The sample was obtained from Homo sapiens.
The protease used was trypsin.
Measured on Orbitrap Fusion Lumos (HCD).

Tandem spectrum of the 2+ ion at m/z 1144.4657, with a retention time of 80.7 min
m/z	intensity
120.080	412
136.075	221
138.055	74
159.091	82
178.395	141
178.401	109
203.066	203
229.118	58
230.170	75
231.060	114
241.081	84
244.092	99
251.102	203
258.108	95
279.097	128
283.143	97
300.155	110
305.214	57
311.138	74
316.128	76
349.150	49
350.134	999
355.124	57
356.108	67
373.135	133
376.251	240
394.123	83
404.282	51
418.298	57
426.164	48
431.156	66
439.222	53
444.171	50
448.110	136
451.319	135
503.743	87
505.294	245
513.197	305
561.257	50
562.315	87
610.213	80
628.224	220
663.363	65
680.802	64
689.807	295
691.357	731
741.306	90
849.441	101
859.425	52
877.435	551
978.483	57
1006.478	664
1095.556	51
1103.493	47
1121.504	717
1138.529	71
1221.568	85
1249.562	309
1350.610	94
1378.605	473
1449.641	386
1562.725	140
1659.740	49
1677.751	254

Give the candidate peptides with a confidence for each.
(tmtpro)-AEGEWEDQEALDYFS(ph)D
Match confidence: secure, 99%
Other candidates: n/a

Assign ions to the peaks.
350.13 is y3-H3PO4, 691.36 is b4, 1121.50 is b7, 1006.48 is b6, 877.44 is b5, 1378.61 is b9, 120.08 is F immonium, 1449.64 is b10, 1249.56 is b8, 513.20 is y4-H3PO4, 1677.75 is b12, 505.29 is b2, 376.25 is b1, 136.08 is Y immonium, 628.22 is y5-H3PO4, 203.07 is y2-H3PO4, 251.10 is internal DY-CO, 1562.73 is b11, 448.11 is y3, 373.14 is internal EDQ, 279.10 is internal DY, 300.16 is internal ALD, 849.44 is a5, 244.09 is internal DQ, 283.14 is internal YF-CO, 258.11 is internal QE, 1350.61 is a9, 741.31 is y6-H3PO4, 562.32 is b3, 1221.57 is a8, 159.09 is W immonium, 316.13 is internal EW, 311.14 is internal YF, 431.16 is internal WED, 663.36 is a4, 229.12 is internal LD, 355.12 is internal EDQ-H2O, 305.21 is cleaved tag, 978.48 is a6, 859.43 is b5-H2O, 444.17 is internal DQEA, 1659.74 is b12-H2O, 426.16 is internal DYF, 1103.49 is b7-H2O